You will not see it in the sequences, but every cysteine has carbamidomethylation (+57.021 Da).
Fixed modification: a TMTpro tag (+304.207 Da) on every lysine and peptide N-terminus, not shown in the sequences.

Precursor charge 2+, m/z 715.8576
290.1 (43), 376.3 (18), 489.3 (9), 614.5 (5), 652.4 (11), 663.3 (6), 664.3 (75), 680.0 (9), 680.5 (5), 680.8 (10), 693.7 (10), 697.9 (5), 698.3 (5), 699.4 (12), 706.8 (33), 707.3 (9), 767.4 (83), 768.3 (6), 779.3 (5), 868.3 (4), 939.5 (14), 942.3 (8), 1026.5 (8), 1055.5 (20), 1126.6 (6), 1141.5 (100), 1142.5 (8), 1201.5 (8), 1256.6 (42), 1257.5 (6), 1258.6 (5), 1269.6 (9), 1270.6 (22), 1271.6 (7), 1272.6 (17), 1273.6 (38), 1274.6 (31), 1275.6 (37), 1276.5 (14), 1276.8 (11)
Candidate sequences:
1) ALYDTASDDR	confident, 99%
Modified residues: only the fixed ones; Molecular formula: C54[13C]7H96N14[15N]2O23; Calculated monoisotopic mass: 1429.7010 Da; Precursor error: -0.2 ppm; Backbone bonds with an ion: 8 of 9; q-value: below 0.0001; From protein: Deoxyguanosinetriphosphate triphosphohydrolase-like protein (KY5_2527c, A0A291Q7R7); Species: Streptomyces formicae; Stretches of unproven order: T5-A6
What each peak is:
290.1 43 y2+
376.3 18 b1+
489.3 9 b2+
614.5 5 unknown
652.4 11 b3+
663.3 6 unknown
664.3 75 y6+
680.0 9 unknown
680.5 5 unknown
680.8 10 unknown
693.7 10 unknown
697.9 5 unknown
698.3 5 unknown
699.4 12 unknown
706.8 33 precursor-H2O++
707.3 9 unknown
767.4 83 b4+
768.3 6 b4+ 13C
779.3 5 y7+
868.3 4 unknown
939.5 14 b6+
942.3 8 y8+
1026.5 8 b7+
1055.5 20 y9+
1126.6 6 unknown
1141.5 100 b8+
1142.5 8 b8+ 13C
1201.5 8 unknown
1256.6 42 b9+
1257.5 6 b9+ 13C
1258.6 5 unknown
1269.6 9 unknown
1270.6 22 unknown
1271.6 7 unknown
1272.6 17 unknown
1273.6 38 unknown
1274.6 31 unknown
1275.6 37 unknown
1276.5 14 unknown
1276.8 11 unknown

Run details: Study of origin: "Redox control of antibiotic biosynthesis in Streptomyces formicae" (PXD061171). Sample source (organism): Streptomyces formicae. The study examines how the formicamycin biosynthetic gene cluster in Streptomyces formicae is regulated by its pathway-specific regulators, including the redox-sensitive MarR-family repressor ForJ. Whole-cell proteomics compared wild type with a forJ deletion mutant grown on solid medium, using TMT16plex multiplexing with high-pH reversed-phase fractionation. The sample: material: whole-cell biomass; medium: SFM agar; time: 5 days growth. Protease: trypsin. MS/MS on Orbitrap Eclipse, fragmentation by CID. The fragment scans are low resolution (about ±0.5 m/z).